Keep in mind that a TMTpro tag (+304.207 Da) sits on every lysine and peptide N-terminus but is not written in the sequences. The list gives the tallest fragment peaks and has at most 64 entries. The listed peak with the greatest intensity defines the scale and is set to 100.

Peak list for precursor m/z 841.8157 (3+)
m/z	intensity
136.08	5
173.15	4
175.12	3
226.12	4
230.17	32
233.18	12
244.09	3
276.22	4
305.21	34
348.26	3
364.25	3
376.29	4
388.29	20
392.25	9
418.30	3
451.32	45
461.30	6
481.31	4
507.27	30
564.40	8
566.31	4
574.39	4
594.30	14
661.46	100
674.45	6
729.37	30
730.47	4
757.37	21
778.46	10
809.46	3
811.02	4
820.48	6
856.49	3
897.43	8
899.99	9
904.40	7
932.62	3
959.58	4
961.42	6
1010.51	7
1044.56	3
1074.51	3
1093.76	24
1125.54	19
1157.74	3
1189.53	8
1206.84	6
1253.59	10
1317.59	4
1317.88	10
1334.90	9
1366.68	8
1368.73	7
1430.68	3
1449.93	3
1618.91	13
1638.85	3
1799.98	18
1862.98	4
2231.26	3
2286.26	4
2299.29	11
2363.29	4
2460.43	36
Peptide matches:
1. SDSYM[+15.9949]GLDQIKPLK (near certain, 99%)
Modified residues: oxidation on M5
Molecular formula: C94[13C]21H190N20[15N]6O33S
Matched intensity: 65%
Backbone bonds with an ion: 13 of 13
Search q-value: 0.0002
Source protein: Translocation protein SEC63 homolog (Sec63, Q8VHE0)
Precursor neutral mass: 2522.425 Da
What each peak is: 661.46: y3, 451.32: y1, 305.21: tag ion, 729.37: a4, 507.27: b2, 1093.76: y4, 757.37: b4, 1125.54: b8-64, 594.30: b3, 1253.59: b9-64, 1317.88: y6-17, 392.25: b1, 1334.90: y6, 897.43: b6-64, 1366.68: b10-64, 1189.53: b8, 564.40: y2, 1010.51: b7-64, 904.40: b5, 1206.84: y5, 820.48: precursor-64(3+), 674.45: int(QIK), 961.42: b6, 136.08: imm(Y), 1862.98: b11, 1317.59: b9, 566.31: a3, 1449.93: y7, 364.25: a1, 1430.68: b10, 1074.51: b7, 244.09: int(DQ)

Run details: Sample organism: Mus musculus. The sample: strain: C57BL/6J; genotype: wild type; mixed in run: ages 6, 15, 24 and 30 months. enzyme=trypsin. These spectra were measured on Orbitrap Fusion Lumos.